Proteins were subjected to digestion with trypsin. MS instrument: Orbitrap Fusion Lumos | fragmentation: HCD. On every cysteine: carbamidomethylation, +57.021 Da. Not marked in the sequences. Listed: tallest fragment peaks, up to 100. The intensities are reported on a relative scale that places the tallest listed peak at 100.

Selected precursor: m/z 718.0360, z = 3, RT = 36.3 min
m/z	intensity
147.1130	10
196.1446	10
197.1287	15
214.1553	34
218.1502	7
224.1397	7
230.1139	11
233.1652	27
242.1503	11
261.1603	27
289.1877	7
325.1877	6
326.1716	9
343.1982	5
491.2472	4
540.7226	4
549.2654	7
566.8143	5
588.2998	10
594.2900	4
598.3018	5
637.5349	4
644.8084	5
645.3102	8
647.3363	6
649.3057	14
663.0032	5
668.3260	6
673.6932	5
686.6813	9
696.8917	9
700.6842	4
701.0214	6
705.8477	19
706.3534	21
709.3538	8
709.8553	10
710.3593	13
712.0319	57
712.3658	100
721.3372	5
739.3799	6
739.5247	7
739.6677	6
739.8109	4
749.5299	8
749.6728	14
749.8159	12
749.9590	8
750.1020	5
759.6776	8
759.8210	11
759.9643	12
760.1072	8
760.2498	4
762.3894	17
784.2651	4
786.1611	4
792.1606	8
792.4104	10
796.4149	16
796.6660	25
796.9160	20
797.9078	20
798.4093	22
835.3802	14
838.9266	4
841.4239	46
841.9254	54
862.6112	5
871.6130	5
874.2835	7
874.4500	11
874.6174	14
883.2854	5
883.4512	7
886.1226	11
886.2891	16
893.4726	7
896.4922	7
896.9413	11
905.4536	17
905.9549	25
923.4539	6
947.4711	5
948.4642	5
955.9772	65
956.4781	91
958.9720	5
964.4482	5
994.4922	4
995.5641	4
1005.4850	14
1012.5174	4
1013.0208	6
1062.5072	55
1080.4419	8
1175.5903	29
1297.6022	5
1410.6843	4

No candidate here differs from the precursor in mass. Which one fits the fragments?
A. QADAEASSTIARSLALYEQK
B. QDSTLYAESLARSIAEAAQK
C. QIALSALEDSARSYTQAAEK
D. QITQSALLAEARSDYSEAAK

Answer: D
b and y ions matched: 4 for A, 3 for B, 5 for C and 17 for D.

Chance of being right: 99%
Peak assignments: [(147.11, "y1"), (214.16, "a2"), (218.15, "y2"), (224.14, "b2-H2O"), (242.15, "b2"), (289.19, "y3"), (325.19, "b3-H2O"), (326.17, "b3-NH3"), (343.20, "b3"), (549.27, "y10 2+"), (649.31, "y12 2+"), (668.33, "y6"), (705.85, "y13 2+"), (706.35, "y13 2+ isotope"), (712.03, "parent-H2O 3+"), (712.37, "parent-NH3 3+"), (762.39, "y14 2+"), (797.91, "y15 2+"), (798.41, "y15 2+ isotope"), (841.42, "y16 2+"), (841.93, "y16 2+ isotope"), (896.94, "y17-NH3 2+"), (905.45, "y17 2+"), (905.95, "y17 2+ isotope"), (923.45, "b17-H2O 2+"), (947.47, "y18-NH3 2+"), (955.98, "y18 2+"), (956.48, "y18 2+ isotope"), (958.97, "b18-H2O 2+"), (994.49, "b19-H2O 2+"), (1012.52, "y19 2+"), (1013.02, "y19 2+ isotope"), (1297.60, "y12"), (1410.68, "y13")]
Likely also present: LFIGGLNTETNEK (2+, m/z 718.37): b2 261.16, y4 491.25, y6 721.34, y7 835.38, y8 948.46, y9 1005.49, y10 1062.51, y11 1175.59